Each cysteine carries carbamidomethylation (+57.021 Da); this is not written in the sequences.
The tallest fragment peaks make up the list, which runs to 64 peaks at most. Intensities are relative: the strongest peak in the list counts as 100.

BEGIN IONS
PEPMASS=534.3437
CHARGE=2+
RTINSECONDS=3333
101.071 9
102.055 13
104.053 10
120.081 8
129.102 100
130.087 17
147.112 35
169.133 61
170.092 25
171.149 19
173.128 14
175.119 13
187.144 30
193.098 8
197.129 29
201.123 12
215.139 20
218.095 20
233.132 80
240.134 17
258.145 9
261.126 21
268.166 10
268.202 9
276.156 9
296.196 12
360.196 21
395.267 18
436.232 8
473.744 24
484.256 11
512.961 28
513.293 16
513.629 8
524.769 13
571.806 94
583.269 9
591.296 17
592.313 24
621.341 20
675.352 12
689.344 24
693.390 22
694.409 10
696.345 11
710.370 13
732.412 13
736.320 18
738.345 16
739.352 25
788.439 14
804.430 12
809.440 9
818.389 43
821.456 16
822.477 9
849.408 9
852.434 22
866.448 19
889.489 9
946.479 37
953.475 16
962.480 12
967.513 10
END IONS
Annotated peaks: y1 = 147.112, b2 = 258.145, y1-H2O = 129.102, y1-NH3 = 130.087, b2-H2O = 240.134, immonium E = 102.055
Leading candidate: KELGILPAVK
Chance of being right: 0.60
Observed mass: 1066.673 Da
Probably co-isolated: M(ox)IVVPVKEGENIEK, charge 3, m/z 534.29; its peaks: b2 = 261.126, y2 = 276.156, b3 = 360.196, y6 = 689.344, y7 = 818.389, y8 = 946.479

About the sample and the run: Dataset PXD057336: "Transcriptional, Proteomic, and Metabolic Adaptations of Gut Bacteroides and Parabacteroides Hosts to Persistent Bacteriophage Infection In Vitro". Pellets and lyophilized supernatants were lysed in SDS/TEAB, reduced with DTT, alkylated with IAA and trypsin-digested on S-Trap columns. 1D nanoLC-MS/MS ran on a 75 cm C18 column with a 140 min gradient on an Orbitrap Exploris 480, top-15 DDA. Proteins were digested with trypsin. Data were collected with HCD fragmentation on Orbitrap Exploris 480.